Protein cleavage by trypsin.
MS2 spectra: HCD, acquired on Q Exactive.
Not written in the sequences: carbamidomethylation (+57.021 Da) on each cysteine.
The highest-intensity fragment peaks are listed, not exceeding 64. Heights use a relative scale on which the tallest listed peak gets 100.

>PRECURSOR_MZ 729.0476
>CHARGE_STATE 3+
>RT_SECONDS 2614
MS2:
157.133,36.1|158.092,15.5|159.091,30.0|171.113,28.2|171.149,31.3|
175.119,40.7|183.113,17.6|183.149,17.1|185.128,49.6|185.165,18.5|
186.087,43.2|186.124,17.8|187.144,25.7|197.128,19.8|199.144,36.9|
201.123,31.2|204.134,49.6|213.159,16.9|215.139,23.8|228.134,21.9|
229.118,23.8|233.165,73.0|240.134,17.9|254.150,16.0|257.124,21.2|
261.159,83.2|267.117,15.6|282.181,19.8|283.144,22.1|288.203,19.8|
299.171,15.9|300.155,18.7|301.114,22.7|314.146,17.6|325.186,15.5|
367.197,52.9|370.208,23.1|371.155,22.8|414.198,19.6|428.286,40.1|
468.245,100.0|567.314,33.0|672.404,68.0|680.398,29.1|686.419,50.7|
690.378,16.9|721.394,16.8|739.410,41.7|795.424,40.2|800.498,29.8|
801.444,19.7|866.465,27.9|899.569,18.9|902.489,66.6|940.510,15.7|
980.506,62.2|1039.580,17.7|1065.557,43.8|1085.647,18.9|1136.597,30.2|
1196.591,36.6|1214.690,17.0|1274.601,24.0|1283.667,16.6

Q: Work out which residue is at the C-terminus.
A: Lysine (K)

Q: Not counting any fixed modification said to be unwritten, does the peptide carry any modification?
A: No modification to report.

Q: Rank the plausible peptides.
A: LAIGGAQQYFGVNADLVTYGK
Confidence: 99%
Other possibilities: -

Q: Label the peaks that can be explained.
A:
157.133 a2
185.128 b2
186.087 internal-GGA
186.124 y2-H2O
204.134 y2
228.134 internal-IGG
257.124 internal-GAQ
299.171 internal-AIGG
300.155 internal-ADL
301.114 internal-NAD
314.146 internal-GGAQ
367.197 y3
414.198 internal-NADL
468.245 y4
567.314 y5
680.398 y6
721.394 b8-H2O
739.410 b8
795.424 y7
866.465 y8
980.506 y9
1136.597 y11
1283.667 y12

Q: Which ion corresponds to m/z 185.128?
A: m/z 185.128 = b2; the first 2 residues (LA), charge 1+.

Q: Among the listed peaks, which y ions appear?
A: y2, y3, y4, y5, y6, y7, y8, y9, y11 and y12.